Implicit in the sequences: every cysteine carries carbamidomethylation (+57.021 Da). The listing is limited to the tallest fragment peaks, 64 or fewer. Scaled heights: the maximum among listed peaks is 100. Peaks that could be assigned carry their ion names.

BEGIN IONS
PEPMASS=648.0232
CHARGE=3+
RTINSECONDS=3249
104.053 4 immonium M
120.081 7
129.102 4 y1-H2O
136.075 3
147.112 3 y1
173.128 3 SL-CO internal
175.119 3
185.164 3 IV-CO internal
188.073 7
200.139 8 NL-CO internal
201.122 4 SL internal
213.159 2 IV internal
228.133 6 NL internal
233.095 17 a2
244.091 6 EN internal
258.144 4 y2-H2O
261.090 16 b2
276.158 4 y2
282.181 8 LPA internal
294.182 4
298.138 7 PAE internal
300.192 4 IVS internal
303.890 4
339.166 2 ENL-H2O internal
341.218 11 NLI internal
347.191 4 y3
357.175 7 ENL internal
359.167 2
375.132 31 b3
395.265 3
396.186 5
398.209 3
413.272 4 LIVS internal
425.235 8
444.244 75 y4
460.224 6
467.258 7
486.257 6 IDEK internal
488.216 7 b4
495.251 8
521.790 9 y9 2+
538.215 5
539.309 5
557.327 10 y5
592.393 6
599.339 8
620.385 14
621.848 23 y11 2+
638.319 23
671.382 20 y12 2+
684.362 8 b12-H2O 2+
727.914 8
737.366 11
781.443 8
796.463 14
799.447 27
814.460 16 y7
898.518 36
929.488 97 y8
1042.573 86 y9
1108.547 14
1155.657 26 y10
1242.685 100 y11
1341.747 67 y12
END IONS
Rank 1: MENLIVSLIDEKLPAEK 0.99
PTMs: none
Calculated mass: 1941.0493 Da
Error: -0.8 ppm
Matched intensity: 74%
Bonds covered: 14 of 16
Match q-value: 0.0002
Protein: Nitroreductase domain-containing protein (PPAR00522_LOCUS21423, A0A7S0VSV4)
Residues: 150-166
Order taken from the database: M1-E2, E11-K12

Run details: Taxonomy: Polytomella sp. SAG 198.80. The sample: strain: SAG 198.80; material: cells; medium: HAP medium with acetate (1 gC/L); time: exponential growth phase. Digestion protease: trypsin. Mass spectrometer used: Q Exactive HF.